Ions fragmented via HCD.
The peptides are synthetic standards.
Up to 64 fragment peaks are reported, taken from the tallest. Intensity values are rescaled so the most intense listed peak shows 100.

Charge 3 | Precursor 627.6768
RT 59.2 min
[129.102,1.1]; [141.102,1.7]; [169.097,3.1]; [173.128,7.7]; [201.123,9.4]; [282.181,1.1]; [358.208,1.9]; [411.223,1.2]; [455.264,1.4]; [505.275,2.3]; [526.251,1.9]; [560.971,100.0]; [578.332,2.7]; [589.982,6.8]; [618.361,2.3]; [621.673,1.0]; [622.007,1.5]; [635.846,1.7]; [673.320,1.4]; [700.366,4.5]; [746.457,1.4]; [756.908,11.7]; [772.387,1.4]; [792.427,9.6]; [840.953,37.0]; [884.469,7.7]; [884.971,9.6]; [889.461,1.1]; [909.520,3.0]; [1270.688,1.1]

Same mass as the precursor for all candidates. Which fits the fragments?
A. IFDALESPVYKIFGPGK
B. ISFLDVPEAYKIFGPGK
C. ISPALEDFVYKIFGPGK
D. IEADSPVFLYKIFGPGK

Which one? C, ISPALEDFVYKIFGPGK. In terms of matched b and y ions, the counts are 7 for A, 9 for B, 15 for C and 7 for D.

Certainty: firm
Identified fragments:
mz,ion
358.21,y_4
505.28,y_5
618.36,y_6
746.46,y_7
909.52,y_8
455.26,y_8^2
578.33,y_10^2
1270.69,y_11
635.85,y_11^2
700.37,y_12^2
756.91,y_13^2
792.43,y_14^2
840.95,y_15^2
560.97,y_15^3
884.47,y_16^2
589.98,y_16^3
201.12,b_2
129.10,y_1-H2O
173.13,a_2
621.67,prec-H2O^3
622.01,prec-NH3^3
141.10,internal PA-CO
169.10,internal PA
282.18,internal PAL
411.22,internal PALE
526.25,internal PALED
673.32,internal PALEDF
884.97,y_16^2+i